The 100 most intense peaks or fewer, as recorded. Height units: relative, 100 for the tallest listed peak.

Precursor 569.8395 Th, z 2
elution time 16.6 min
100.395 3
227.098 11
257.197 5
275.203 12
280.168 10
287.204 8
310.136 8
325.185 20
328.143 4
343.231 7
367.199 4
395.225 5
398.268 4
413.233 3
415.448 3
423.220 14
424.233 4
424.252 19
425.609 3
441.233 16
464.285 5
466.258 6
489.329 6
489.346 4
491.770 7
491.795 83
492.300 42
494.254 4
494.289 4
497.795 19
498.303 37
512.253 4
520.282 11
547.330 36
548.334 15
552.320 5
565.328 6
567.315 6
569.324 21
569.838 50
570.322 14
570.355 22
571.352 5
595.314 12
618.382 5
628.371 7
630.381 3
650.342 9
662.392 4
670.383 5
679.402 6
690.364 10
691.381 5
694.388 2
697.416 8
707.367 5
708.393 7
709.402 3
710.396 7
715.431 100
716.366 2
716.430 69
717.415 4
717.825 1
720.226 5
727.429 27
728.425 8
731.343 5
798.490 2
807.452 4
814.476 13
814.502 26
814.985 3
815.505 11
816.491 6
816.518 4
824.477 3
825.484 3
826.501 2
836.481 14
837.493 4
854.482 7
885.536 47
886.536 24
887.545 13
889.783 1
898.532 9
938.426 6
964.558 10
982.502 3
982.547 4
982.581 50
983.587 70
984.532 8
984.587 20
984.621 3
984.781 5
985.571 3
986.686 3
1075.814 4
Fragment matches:
257.197 y(2)-H2O+
275.203 y(2)+
325.185 b(3)+
343.231 internal TLK
424.252 b(4)+
441.233 internal PETL
489.346 y(4)+
491.795 y(9)++
492.300 y(9)++ iso1
569.324 internal PETLK
569.838 p++
570.322 internal PETLK iso1
618.382 y(5)+
650.342 b(6)+
697.416 y(6)-H2O+
715.431 y(6)+
716.430 y(6)+ iso1
814.502 y(7)+
815.505 y(7)+ iso1
885.536 y(8)+
886.536 y(8)+ iso1
887.545 y(8)+ iso2
964.558 y(9)-H2O+
982.581 y(9)+
What it could be: {"(cam)-VPAVPETLKK": "90%"}
Modified residues: carbamidomethylation on the N-terminus; Elemental formula: C52H91N13O15; Theoretical neutral mass: 1137.6758 Da; Precursor error: -9.9 ppm; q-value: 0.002; Residues the ladder does not order: T7-L8

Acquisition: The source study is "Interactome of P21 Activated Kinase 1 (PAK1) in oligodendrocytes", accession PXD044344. Species of origin: Rattus norvegicus. Sample details: material: primary oligodendrocyte culture cells; treatment: anti-PAK1 immunoprecipitation; time: 4 days in vitro; extract: PAK1 immunoprecipitate, in-gel trypsin digest. Protease used: trypsin. MS/MS acquired on timsTOF Pro.